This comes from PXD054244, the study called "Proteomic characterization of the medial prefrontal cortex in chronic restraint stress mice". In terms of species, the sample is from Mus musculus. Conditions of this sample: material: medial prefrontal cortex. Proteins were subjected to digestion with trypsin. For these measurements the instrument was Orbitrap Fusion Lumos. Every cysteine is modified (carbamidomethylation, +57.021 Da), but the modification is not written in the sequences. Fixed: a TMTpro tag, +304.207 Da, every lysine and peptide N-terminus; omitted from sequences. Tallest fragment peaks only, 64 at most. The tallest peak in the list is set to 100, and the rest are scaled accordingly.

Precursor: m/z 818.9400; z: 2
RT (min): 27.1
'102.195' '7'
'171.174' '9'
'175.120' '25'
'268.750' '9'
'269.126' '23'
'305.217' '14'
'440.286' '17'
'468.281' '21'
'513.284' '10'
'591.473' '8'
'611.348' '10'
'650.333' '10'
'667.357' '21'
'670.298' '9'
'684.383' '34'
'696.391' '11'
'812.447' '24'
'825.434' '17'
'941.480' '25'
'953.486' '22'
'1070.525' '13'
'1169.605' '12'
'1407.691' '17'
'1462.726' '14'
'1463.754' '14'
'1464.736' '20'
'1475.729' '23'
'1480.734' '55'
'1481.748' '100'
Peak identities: 175.120 = y1 +R, 684.383 = y6, 812.447 = y7 +Q, 941.480 = y8 +E, 1070.525 = y9 +E, 1169.605 = y10 +V, 468.281 = b1 +Y, 696.391 = b3 +VE, 825.434 = b4 +E, 953.486 = b5 +Q, 1462.726 = b10, 513.284 = y4-NH3, 667.357 = y6-NH3, 440.286 = a1, 269.126 = int(PGN), 305.217 = whole tag
Proposed peptide: YVEEQPGNLQR
Confidence: confident
Next best: none found
PTMs: only the fixed ones
Formula: C65[13C]7H114N18[15N]2O23
Matched intensity: 51%
Backbone bonds with an ion: 6 of 10
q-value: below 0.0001
Protein: MICOS complex subunit Mic27 (Apool, Q78IK4)
Taxon: Mus musculus